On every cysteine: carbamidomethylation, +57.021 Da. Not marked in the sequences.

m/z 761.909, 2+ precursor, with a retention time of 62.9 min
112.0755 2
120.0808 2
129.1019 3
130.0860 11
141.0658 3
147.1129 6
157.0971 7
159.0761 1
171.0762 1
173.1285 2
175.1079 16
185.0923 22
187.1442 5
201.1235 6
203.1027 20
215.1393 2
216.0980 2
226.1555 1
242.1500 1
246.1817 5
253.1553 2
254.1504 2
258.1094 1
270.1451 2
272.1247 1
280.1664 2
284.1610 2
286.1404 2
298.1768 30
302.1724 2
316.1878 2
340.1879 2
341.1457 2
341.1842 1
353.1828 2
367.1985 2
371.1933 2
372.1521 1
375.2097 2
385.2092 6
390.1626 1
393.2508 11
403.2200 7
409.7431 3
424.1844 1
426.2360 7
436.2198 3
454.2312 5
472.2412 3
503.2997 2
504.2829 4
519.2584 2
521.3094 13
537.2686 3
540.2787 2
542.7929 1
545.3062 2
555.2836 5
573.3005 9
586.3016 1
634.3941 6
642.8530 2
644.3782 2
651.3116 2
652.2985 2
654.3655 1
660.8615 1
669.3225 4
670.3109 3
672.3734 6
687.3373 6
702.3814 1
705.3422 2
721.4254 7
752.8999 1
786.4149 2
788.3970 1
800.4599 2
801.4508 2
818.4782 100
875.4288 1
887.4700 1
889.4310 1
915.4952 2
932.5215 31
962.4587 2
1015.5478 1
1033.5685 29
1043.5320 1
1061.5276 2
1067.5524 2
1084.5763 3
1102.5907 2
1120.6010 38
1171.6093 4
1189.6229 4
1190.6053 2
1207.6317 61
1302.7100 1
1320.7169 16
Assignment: TTLSSTNPSLQFVK
P(correct): 99%
Modifications: none | Molecular formula: C67H111N17O23 | Explained intensity: 83% | Backbone bonds with an ion: 12 of 13 | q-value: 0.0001 | Source protein: NAD(P)-binding domain-containing protein (KIW84_041239, A0A9D4X7J3) | Protein's organism: Pisum sativum | Measured neutral mass: 1521.803 Da | Stretches of unproven order: none
Peak identities:
120.0808  imm. F
129.1019  y1-18
130.0860  y1-17
147.1129  y1
173.1285  internal LS-28
175.1079  a2
185.0923  b2-18
187.1442  internal TL-28
201.1235  internal LS
203.1027  b2
215.1393  internal TL
216.0980  internal TN
242.1500  internal LQ
246.1817  y2
284.1610  internal TLS-18
298.1768  b3-18
302.1724  internal TLS
316.1878  b3
385.2092  b4-18
390.1626  internal SSTN
393.2508  y3
403.2200  b4
409.7431  y7^2+
426.2360  internal PSLQ
472.2412  b5-18
503.2997  y4-18
504.2829  y4-17
521.3094  y4
573.3005  internal PSLQF
634.3941  y5
660.8615  y12^2+
672.3734  internal PSLQFV
687.3373  b7-18
702.3814  y13-18^2+
705.3422  b7
721.4254  y6
752.8999  parent-18^2+
800.4599  y7-18
801.4508  y7-17
818.4782  y7
889.4310  b9
915.4952  y8-17
932.5215  y8
1033.5685  y9
1102.5907  y10-18
1120.6010  y10
1189.6229  y11-18
1190.6053  y11-17
1207.6317  y11
1302.7100  y12-18
1320.7169  y12

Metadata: Species: Lathyrus oleraceus. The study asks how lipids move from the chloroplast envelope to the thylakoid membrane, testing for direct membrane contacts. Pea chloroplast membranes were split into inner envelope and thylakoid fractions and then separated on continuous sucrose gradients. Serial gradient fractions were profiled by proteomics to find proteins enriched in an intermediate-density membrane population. Sample details: material: chloroplast membrane fraction; extract: sucrose gradient membrane fraction, in-gel tryptic digest. Peptides were produced with trypsin as the protease. Which instrument? Orbitrap Eclipse.